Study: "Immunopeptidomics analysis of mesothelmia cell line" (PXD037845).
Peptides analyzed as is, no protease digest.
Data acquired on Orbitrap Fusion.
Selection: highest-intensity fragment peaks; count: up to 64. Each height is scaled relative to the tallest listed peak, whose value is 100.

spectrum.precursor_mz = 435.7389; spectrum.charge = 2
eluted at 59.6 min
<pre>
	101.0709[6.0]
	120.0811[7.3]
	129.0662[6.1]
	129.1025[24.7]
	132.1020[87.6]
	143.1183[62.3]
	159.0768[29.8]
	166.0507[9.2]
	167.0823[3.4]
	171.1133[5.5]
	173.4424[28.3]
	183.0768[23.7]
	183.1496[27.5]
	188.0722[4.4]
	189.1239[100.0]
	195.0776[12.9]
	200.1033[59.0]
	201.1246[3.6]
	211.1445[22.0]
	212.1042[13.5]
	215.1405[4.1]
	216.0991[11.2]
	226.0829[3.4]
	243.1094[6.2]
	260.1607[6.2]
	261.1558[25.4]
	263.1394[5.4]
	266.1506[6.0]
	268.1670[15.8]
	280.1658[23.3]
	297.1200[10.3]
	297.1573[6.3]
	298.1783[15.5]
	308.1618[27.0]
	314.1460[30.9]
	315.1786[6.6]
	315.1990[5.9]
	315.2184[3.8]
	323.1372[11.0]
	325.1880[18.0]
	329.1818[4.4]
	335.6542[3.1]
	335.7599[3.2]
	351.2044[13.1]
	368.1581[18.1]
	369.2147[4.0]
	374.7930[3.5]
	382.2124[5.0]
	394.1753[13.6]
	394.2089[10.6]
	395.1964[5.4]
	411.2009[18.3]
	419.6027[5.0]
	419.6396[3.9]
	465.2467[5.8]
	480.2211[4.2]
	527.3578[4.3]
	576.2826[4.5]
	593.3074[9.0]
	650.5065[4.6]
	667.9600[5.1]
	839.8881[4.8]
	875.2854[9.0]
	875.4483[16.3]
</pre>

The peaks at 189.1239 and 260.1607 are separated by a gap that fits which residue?
A residue mass of 71.0371, that of alanine (A), matches the observed gap of 71.0368.

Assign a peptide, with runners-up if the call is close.
AQNPLSAGL
Confidence in the match: almost certain
Runners-up: none

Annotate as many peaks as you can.
mz,ion
101.0709,Imm-Q
132.1020,y1
171.1133,y2-H2O
183.0768,b2-NH3
189.1239,y2
200.1033,b2
216.0991,int. SAG
260.1607,y3
280.1658,int. PLS-H2O
297.1200,b3-NH3
298.1783,int. PLS
314.1460,b3
325.1880,int. NPL
329.1818,y4-H2O
369.2147,int. PLSA
394.1753,b4-NH3
411.2009,b4
593.3074,b6-H2O

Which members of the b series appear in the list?
b2, b3 and b4.